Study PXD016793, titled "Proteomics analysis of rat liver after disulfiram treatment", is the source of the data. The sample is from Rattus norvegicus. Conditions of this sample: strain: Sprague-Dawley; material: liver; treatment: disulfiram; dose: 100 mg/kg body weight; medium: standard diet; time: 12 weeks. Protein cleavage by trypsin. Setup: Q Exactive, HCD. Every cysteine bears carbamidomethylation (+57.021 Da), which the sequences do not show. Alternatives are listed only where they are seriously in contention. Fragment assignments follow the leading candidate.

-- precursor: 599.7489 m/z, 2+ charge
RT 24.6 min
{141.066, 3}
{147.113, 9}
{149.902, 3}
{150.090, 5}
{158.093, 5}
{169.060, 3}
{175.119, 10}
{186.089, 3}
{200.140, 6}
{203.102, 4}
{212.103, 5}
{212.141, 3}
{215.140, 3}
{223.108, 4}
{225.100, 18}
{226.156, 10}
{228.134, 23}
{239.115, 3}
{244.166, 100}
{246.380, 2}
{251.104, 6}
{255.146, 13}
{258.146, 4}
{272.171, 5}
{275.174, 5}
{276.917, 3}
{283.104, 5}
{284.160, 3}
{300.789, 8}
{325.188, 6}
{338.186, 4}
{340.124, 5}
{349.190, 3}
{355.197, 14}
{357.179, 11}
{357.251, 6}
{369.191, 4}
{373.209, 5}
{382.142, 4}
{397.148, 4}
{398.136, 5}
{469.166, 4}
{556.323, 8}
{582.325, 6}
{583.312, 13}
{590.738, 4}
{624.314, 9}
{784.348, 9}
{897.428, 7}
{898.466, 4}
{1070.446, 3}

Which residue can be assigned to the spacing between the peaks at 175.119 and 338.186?
The gap amounts to 163.067; the matching residue is tyrosine (Y) at residue mass 163.063.

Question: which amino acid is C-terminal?
R (arginine).

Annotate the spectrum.
175.12  y1
338.19  y2
624.31  y5
784.35  y6
1070.45  y9
186.09  b2
169.06  b2-NH3
283.10  b3-NH3
397.15  b4-H2O
398.14  b4-NH3
158.09  a2

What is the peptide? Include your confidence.
QGNDCGTQYR
Chance of being right: 0.99
Alternatives: none close